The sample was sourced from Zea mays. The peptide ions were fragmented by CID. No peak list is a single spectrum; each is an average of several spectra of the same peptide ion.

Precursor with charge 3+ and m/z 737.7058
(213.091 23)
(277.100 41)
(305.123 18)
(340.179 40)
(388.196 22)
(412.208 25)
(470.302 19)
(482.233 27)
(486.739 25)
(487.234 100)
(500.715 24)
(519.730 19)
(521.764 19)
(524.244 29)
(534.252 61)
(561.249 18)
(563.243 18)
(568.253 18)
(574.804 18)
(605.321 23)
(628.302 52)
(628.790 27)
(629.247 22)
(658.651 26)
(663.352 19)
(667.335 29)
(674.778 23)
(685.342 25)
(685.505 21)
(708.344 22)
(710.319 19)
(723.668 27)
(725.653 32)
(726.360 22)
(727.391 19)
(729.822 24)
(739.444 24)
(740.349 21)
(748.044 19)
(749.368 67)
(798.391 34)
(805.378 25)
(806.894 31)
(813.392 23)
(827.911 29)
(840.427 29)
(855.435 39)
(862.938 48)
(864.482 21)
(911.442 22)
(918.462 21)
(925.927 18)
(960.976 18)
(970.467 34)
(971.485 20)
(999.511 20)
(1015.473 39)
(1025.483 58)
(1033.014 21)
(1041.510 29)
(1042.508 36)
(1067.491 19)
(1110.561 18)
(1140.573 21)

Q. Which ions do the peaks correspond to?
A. 277.100: y2, 340.179: internal PIE, 412.208: b8-H2O++, 487.234: y4, 628.302: b12++, 727.391: b7, 740.349: b14-H2O++, 749.368: b14++, 798.391: y14-NH3++, 806.894: y14++, 862.938: b16++, 911.442: b17++, 970.467: b9, 971.485: b9 isotope, 1041.510: b10, 1042.508: b10 isotope, 1140.573: b11

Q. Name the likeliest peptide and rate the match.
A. {"GGLEEIKNEAVDLENIPIEE": "99%"}

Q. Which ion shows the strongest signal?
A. m/z 487.234: y4, the last 4 residues (PIEE), charge 1+.

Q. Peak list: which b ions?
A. b7, b9, b10, b11, b12, b14, b16 and b17.

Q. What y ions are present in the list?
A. y2, y4 and y14.

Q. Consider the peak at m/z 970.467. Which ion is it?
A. It is b9 at m/z 970.467: the first 9 residues (GGLEEIKNE), charge 1+.